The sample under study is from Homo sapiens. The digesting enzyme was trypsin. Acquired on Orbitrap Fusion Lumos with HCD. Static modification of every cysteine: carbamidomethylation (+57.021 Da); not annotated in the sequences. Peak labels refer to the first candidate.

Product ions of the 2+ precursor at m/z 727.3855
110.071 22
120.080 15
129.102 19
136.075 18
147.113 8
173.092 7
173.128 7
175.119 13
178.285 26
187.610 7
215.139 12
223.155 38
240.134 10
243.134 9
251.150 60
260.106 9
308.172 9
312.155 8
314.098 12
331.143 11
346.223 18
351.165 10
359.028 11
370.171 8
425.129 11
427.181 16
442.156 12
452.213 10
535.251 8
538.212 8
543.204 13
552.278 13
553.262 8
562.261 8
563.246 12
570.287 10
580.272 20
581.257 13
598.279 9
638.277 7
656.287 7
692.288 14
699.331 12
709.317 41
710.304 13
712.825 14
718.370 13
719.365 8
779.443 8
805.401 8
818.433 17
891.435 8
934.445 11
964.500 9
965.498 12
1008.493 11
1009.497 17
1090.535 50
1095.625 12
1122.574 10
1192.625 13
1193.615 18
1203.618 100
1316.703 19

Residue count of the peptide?
It contains 12 residues.

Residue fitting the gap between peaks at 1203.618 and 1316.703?
Spacing 113.085 -> leucine or isoleucine (L/I), residue mass 113.084.

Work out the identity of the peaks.
1203.618 [y10]; 251.150 [b2]; 1090.535 [y9]; 223.155 [a2]; 110.071 [immonium H]; 1316.703 [y11]; 346.223 [b3-H2O]; 175.119 [y1]; 934.445 [y7]; 805.401 [y6]

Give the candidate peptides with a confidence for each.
{"HLLGVEAMLWER": 0.99}

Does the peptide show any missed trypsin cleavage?
Zero.